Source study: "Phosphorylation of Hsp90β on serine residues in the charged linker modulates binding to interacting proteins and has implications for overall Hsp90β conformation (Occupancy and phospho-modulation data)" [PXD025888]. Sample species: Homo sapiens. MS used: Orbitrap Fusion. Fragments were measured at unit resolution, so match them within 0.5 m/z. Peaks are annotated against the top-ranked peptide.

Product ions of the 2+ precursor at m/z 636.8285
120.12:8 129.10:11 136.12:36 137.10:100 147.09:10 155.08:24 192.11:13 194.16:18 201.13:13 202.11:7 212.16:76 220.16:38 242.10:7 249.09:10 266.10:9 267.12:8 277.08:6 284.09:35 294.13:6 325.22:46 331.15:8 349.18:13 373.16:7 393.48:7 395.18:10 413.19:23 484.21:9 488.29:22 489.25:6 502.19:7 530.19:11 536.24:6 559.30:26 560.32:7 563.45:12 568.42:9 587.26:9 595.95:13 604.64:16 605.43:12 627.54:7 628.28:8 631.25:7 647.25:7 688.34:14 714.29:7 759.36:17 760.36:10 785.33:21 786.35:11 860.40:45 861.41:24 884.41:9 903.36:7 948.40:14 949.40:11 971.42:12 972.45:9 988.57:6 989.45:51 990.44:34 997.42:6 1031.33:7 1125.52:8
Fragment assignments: y_1 +K[Label:13C(6)15N(2)] at 155.08, y_2 +G at 212.16, y_3 +L at 325.22, y_4 +Y at 488.29, y_5 +A at 559.30, y_6 +E at 688.34, y_7 +A at 759.36, y_8 +T at 860.40, y_9 +E at 989.45, y_10 +K[Label:13C(6)15N(2)] at 1125.52, y_10²⁺ at 563.45, b_2 +M[Oxidation]K[Label:13C(6)15N(2)] at 284.09, b_3 +E at 413.19, b_6 +TAE at 714.29, b_7 +A at 785.33, b_8 +Y at 948.40, y_1-H2O at 137.10, y_2-H2O at 194.16, y_9-H2O at 971.42, b_2-H2O at 266.10, b_3-H2O at 395.18, a_1 at 120.12, immonium Y at 136.12, y_4 iso1 at 489.25, y_5 iso1 at 560.32, y_7 iso1 at 760.36, b_7 iso1 at 786.35, y_8 iso1 at 861.41, b_8 iso1 at 949.40, y_9 iso1 at 990.44
Ranked matches: {"M[Oxidation]K[Label:13C(6)15N(2)]ETAEAYLGK[Label:13C(6)15N(2)]": "99%"}
Calculated mass: 1271.6402 Da | Intensity explained: 69% | Source protein: Endoplasmic reticulum chaperone BiP (HSPA5, P11021) | Location: 153-163 | Order taken from the database: none